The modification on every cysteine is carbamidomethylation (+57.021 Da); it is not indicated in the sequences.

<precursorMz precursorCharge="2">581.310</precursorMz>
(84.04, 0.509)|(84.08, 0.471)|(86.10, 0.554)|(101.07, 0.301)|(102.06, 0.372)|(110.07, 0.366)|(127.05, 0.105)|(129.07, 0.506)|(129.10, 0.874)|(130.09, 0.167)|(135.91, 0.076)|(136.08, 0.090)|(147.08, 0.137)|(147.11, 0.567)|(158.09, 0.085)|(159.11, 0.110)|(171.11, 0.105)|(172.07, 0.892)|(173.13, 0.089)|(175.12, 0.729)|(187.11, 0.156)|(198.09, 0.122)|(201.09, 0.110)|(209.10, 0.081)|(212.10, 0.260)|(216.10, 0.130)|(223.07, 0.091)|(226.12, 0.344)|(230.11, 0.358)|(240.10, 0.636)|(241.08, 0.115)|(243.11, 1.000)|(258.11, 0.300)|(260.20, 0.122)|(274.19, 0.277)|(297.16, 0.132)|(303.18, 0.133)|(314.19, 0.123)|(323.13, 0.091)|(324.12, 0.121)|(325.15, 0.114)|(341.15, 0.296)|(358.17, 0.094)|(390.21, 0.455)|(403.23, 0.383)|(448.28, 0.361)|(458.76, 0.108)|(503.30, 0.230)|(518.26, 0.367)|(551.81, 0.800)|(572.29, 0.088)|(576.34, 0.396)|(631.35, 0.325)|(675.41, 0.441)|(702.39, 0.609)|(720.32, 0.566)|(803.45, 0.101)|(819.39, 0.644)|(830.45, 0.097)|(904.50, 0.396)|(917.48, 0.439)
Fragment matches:
m/z 147.11: y1 +K
m/z 260.20: y2 +L
m/z 448.28: y4 +ST
m/z 576.34: y5 +Q
m/z 675.41: y6 +V
m/z 803.45: y7 +Q
m/z 904.50: y8 +T
m/z 258.11: b2 +EQ
m/z 129.10: y1-H2O
m/z 130.09: y1-NH3
m/z 240.10: b2-H2O
m/z 241.08: b2-NH3
m/z 341.15: b3-H2O
m/z 102.06: a1
m/z 230.11: a2
m/z 358.17: int. QTQ
m/z 84.04: E-H2O immonium
m/z 84.08: K-NH3 immonium
m/z 86.10: L/I immonium
m/z 101.07: Q immonium
Candidates, best first: {"EQTQVQSTLK": 0.99}
Calculated mass: 1160.6037 Da
Bond coverage: 7 of 9
Protein: PrkA AAA domain-containing protein (MXAN_4046, Q1D548)
Organism: Myxococcus xanthus
Neutral mass: 1160.605 Da

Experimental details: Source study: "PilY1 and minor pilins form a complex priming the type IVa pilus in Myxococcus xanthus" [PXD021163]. Taxonomy: Myxococcus xanthus DK 1622. Sample details: strain: DK1622 derivative. Protein digestion was performed with trypsin. The mass spectrometer used for acquisition was Q Exactive.